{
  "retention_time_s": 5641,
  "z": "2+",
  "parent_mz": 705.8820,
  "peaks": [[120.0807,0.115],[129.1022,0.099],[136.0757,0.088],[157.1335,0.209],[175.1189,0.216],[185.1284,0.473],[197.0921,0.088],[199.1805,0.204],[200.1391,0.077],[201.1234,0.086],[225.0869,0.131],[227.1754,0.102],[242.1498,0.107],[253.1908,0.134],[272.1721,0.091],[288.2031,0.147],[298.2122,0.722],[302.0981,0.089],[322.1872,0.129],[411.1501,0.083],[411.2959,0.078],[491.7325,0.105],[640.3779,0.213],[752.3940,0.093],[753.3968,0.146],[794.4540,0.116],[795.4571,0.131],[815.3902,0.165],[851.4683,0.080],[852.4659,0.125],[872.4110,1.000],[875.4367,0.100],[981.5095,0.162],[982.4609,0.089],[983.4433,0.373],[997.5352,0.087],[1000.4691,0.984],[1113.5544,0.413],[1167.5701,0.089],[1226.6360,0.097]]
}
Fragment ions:
175.1189,y1
288.2031,y2
815.3902,y7
872.4110,y8
1000.4691,y9
1113.5544,y10
1226.6360,y11
185.1284,b2
298.2122,b3
411.2959,b4
982.4609,y9-H2O
983.4433,y9-NH3
491.7325,y9-H2O 2+
157.1335,a2
199.1805,internal LL-CO
227.1754,internal LL
242.1498,internal IQ
Peptide call: ALLIQGSN(-17.03)DVEIR (moderate, 70%); or something else (very weak, 30%)
Measured neutral mass: 1409.749 Da

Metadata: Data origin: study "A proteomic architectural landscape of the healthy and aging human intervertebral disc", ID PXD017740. The material is from Homo sapiens. Spatial proteomics of human lumbar intervertebral discs from a young and an aged cadaver, sampling 11 locations (outer and inner annulus fibrosus, nucleus pulposus and transition zone) across three disc levels to build a reference proteome and describe age-related changes. The peptides result from digestion with trypsin. Instrument used: Orbitrap Fusion Lumos. Fragmentation used: HCD.